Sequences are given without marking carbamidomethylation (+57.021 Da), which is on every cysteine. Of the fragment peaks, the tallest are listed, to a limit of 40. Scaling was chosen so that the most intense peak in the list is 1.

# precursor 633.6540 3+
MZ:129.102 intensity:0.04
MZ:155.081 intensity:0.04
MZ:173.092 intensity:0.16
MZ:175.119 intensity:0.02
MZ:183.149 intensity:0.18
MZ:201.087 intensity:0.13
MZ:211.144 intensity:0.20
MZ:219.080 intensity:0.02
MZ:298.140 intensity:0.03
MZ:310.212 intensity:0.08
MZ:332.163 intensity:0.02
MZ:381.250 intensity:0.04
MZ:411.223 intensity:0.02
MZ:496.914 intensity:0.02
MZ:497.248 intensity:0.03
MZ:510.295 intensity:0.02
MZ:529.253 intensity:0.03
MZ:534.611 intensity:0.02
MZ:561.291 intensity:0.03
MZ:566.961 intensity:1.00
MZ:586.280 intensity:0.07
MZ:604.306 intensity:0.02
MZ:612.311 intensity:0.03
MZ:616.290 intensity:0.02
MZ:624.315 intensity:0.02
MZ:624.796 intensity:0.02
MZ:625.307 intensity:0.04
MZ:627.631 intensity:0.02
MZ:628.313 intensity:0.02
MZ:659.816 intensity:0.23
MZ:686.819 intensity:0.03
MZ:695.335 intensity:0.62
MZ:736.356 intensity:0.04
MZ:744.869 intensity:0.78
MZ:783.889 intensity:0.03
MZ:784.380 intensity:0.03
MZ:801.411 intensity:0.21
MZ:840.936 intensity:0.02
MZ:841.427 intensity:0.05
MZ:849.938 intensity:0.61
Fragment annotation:
175.119: y(1) +R
586.280: y(10)^2
659.816: y(11)^2 +F
695.335: y(12)^2 +A
744.869: y(13)^2 +V
801.411: y(14)^2 +L
534.611: y(14)^3
849.938: y(15)^2 +P
566.961: y(15)^3
201.087: b(2) +AE
298.140: b(3) +P
411.223: b(4) +L
510.295: b(5) +V
686.819: y(12)-NH3^2
736.356: y(13)-NH3^2
840.936: y(15)-H2O^2
841.427: y(15)-NH3^2
173.092: a(2)
183.149: internal-PL-CO
211.144: internal-PL
310.212: internal-PLV
381.250: internal-PLVA
Peptide call: AEPLVAFNAQHESRSSR
Estimated confidence: 99%
Mods: none
Elemental formula: C80H127N27O27
Theoretical neutral mass: 1897.9395 Da
Intensity explained: 90%
Order not fixed by the main ion series: A1-E2, N8-S16

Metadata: Conditions of this sample: run type: standard. Spectra were acquired by HCD fragmentation. The sample consists of synthetic peptides.